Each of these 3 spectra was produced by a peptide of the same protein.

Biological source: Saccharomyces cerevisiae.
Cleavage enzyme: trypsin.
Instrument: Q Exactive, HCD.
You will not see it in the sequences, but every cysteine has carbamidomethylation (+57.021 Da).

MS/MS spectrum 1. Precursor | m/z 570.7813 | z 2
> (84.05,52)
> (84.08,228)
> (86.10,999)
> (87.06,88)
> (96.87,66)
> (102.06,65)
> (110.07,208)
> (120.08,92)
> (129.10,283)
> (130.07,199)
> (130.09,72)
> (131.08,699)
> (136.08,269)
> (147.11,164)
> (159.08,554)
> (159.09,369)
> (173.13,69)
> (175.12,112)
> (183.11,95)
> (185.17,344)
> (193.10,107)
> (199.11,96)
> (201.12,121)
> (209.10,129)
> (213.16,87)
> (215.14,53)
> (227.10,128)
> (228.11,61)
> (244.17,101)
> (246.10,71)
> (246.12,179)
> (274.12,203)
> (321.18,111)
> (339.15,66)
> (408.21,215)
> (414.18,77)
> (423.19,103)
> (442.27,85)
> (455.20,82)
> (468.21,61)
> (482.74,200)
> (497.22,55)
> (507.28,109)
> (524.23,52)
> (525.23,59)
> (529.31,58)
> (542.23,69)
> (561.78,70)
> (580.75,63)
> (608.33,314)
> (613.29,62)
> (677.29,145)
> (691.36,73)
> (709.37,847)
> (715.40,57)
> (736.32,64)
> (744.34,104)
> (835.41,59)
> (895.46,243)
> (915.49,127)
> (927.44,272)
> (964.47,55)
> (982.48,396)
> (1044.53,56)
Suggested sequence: SASWTTVSSSK
Confidence in the match: very high
Fragment annotation: [(147.11, "y1 +K"), (321.18, "y3 +SS"), (408.21, "y4 +S"), (507.28, "y5 +V"), (608.33, "y6 +T"), (709.37, "y7 +T"), (895.46, "y8 +W"), (982.48, "y9 +S"), (159.08, "b2 +SA"), (129.10, "y1-H2O"), (130.09, "y1-NH3"), (691.36, "y7-H2O"), (964.47, "y9-H2O"), (482.74, "y9-H2O²⁺"), (414.18, "b4-H2O"), (131.08, "a2"), (561.78, "prec-H2O²⁺"), (173.13, "TV-CO internal"), (183.11, "TV-H2O internal"), (201.12, "TV internal"), (246.12, "SW-CO internal"), (274.12, "SW internal"), (84.08, "immonium K-NH3"), (159.09, "immonium W")]

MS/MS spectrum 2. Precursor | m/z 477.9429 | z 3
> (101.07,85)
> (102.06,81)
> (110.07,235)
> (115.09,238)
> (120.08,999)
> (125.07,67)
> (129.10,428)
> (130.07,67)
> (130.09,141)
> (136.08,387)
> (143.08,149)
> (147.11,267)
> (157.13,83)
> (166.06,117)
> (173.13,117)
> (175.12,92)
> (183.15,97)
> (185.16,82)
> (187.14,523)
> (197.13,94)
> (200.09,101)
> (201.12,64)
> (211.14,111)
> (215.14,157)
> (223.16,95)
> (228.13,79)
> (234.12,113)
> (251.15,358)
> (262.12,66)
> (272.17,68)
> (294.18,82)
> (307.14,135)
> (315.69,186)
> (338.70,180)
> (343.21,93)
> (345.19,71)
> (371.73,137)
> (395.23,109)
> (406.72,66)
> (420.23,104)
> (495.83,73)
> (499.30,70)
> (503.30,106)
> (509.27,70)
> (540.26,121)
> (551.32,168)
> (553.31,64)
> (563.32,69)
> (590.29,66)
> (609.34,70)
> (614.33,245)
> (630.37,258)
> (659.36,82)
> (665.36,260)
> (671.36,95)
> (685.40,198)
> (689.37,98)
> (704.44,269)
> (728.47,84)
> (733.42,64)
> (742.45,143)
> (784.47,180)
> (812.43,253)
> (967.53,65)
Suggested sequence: TLLHSHLPLICK
Confidence in the match: very high
Fragment annotation: [(147.11, "y1 +K"), (307.14, "y2 +C"), (420.23, "y3 +I"), (630.37, "y5 +PL"), (315.69, "y5²⁺"), (967.53, "y8 +SHL"), (609.34, "y10²⁺ +LH"), (215.14, "b2 +TL"), (689.37, "b6"), (345.19, "b6²⁺"), (129.10, "y1-H2O"), (130.09, "y1-NH3"), (197.13, "b2-H2O"), (671.36, "b6-H2O"), (187.14, "a2"), (110.07, "immonium H")]

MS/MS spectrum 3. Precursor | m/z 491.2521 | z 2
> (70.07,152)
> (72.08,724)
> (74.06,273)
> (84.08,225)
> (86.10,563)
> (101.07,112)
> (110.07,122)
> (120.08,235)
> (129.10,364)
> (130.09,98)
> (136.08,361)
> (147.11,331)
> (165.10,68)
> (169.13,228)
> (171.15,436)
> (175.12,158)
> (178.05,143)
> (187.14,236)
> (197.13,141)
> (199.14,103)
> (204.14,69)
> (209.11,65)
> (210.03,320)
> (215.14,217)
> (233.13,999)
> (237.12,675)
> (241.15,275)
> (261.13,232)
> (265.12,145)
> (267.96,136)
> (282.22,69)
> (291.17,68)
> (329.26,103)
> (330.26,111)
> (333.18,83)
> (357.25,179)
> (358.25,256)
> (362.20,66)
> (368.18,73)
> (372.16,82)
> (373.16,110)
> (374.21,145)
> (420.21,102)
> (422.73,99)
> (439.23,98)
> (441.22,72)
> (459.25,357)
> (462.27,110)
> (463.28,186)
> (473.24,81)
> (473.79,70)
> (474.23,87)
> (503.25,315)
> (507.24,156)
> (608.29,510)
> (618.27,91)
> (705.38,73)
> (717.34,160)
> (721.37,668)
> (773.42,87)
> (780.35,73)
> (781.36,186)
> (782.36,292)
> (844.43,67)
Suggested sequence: M[Oxidation]IITSSADK
Confidence in the match: very high
Fragment annotation: [(147.11, "y1 +K"), (333.18, "y3 +AD"), (420.21, "y4 +S"), (507.24, "y5 +S"), (608.29, "y6 +T"), (721.37, "y7 +I"), (261.13, "b2 +M[Oxidation]I"), (374.21, "b3 +I"), (129.10, "y1-H2O"), (130.09, "y1-NH3"), (197.13, "b2-CH4SO"), (233.13, "a2"), (459.25, "prec-CH4SO²⁺"), (74.06, "immonium T"), (84.08, "immonium K-NH3"), (86.10, "immonium L/I")]

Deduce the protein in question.
U3 small nucleolar RNA-associated protein 12 (DIP2, Q12220).

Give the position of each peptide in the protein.
SASWTTVSSSK (340-350), MIITSSADK (587-595), TLLHSHLPLICK (844-855).

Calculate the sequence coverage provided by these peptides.
Sequence coverage is 3% (32 of 943 residues).